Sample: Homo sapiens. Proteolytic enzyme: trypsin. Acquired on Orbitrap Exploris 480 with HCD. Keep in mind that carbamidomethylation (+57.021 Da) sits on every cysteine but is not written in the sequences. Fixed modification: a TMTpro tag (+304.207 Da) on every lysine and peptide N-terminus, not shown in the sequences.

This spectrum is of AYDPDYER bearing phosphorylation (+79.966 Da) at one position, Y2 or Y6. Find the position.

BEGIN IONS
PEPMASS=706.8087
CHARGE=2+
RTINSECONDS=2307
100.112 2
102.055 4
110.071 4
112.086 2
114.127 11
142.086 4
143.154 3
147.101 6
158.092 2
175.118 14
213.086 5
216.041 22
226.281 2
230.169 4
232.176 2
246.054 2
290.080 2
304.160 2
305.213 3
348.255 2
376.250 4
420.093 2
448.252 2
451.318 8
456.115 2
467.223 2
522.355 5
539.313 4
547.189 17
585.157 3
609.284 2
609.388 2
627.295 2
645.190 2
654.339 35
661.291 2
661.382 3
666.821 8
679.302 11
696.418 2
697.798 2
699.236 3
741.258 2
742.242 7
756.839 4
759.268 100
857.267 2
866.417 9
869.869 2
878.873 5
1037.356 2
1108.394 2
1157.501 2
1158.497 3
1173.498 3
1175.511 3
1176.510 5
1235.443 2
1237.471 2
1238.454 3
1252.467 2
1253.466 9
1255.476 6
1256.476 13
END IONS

The site is Y6: AYDPDY[+79.9663]ER. With the modification on Y6 there is a fit to y3 at 547.189, b3 at 654.339 and y5 at 759.268; with it on Y2 there is not.

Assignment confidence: 99%
Assignments: imm E (102.055) | imm R-NH3 (112.086) | y1-NH3 (158.092) | y1 (175.118) | int(DP) (213.086) | imm Y(ph) (216.041) | y2 (304.160) | whole tag (305.213) | a1 (348.255) | b1 (376.250) | int(PDY[+79.9663]) (456.115) | b2 (539.313) | y3 (547.189) | int(PDY[+79.9663]E) (585.157) | y4-NH3 (645.190) | b3 (654.339) | precursor-H2O²⁺ (697.798) | y5-H2O (741.258) | y5-NH3 (742.242) | y5 (759.268) | y6-NH3 (857.267) | b5 (866.417) | y7 (1037.356)